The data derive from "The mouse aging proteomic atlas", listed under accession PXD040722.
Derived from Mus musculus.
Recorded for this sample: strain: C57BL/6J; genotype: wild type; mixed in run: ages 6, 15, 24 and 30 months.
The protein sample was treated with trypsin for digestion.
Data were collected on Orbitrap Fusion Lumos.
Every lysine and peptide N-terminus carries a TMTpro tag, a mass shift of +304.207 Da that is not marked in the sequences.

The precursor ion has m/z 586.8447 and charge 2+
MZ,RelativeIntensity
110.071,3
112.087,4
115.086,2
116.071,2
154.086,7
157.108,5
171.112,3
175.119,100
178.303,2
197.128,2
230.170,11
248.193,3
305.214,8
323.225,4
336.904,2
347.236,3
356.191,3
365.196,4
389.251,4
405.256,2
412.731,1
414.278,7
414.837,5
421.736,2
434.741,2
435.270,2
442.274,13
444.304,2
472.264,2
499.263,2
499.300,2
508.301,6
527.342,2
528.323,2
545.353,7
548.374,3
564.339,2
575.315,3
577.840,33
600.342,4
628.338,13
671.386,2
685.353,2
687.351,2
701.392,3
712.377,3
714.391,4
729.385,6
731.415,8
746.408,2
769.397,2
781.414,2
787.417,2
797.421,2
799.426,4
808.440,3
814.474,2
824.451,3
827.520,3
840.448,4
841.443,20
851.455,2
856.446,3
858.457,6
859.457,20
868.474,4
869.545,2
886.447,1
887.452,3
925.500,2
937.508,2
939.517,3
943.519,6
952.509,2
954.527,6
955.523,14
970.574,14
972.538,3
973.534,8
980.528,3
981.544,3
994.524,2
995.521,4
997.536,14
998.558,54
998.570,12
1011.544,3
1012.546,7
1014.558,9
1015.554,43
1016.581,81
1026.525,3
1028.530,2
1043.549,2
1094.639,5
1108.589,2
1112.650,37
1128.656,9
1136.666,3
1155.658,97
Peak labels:
* 175.119 = y1 +R
* 444.304 = y3 +LR
* 545.353 = y4 +T
* 731.415 = y6 +GE
* 442.274 = b1 +H
* 499.300 = b2 +G
* 628.338 = b3 +E
* 729.385 = b4 +T
* 365.196 = b4++
* 421.736 = b5++ +L
* 998.570 = b6 +R
* 157.108 = y1-H2O
* 527.342 = y4-H2O
* 528.323 = y4-NH3
* 714.391 = y6-NH3
* 356.191 = b4-H2O++
* 824.451 = b5-H2O
* 412.731 = b5-H2O++
* 981.544 = b6-NH3
* 414.278 = a1
* 600.342 = a3
* 701.392 = a4
* 970.574 = a6
* 577.840 = parent-H2O++
* 110.071 = imm(H)
* 112.087 = imm(R-NH3)
* 305.214 = whole tag
Best candidate: HGETLRR [0.98]
Modifications: only the fixed ones
Precursor error: +0.2 ppm
Backbone bonds with an ion: 6 of 6
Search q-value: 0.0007
Measured neutral mass: 1171.675 Da
Residues the ladder does not order: none